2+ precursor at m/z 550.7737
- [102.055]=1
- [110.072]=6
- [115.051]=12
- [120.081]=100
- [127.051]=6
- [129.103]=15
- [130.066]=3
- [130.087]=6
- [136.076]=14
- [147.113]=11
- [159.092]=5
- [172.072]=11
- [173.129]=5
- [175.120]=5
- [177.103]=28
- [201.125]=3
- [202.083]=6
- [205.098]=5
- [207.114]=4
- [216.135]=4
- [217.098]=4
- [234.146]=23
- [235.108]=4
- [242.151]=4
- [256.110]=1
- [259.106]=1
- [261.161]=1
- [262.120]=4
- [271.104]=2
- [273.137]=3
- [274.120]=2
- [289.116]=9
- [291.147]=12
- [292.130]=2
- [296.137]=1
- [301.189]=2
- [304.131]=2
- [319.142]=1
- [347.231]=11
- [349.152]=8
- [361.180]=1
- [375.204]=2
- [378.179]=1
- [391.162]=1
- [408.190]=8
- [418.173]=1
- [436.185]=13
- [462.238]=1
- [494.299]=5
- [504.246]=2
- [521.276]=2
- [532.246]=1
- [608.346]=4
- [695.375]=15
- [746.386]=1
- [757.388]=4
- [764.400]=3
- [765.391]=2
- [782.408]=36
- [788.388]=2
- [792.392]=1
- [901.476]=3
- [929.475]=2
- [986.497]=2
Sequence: GGGFSSNFLSK, probability 0.99
Formula: C49H73N13O16 | Bonds covered: 9 of 10 | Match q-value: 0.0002 | Residues the ladder does not order: none
Labelled peaks: {"b(2)": 115.051, "imm(F)": 120.081, "y(1)-H2O": 129.103, "y(1)-NH3": 130.087, "y(1)": 147.113, "b(3)": 172.072, "int. LS-CO": 173.129, "int. GF-CO": 177.103, "int. LS": 201.125, "int. SN": 202.083, "int. GF": 205.098, "int. FS-CO": 207.114, "y(2)-H2O": 216.135, "int. FS-H2O": 217.098, "y(2)": 234.146, "int. FS": 235.108, "int. FL": 261.161, "int. NF": 262.120, "int. SSN-H2O": 271.104, "int. GFS-H2O": 274.120, "int. SSN": 289.116, "a(4)": 291.147, "int. GFS": 292.130, "b(4)": 319.142, "y(3)": 347.231, "int. SNF": 349.152, "int. NFL": 375.204, "int. FSSN": 436.185, "int. SNFL": 462.238, "y(4)": 494.299, "y(5)": 608.346, "y(6)": 695.375, "y(7)-H2O": 764.400, "y(7)": 782.408, "y(8)": 929.475, "y(9)": 986.497}

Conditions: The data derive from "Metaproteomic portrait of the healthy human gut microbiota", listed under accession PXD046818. Sample details: organism: human gut metagenome; material: feces; clinical group: healthy. For digestion, trypsin was used. Fragmentation was carried out by HCD, with orbitrap as the instrument.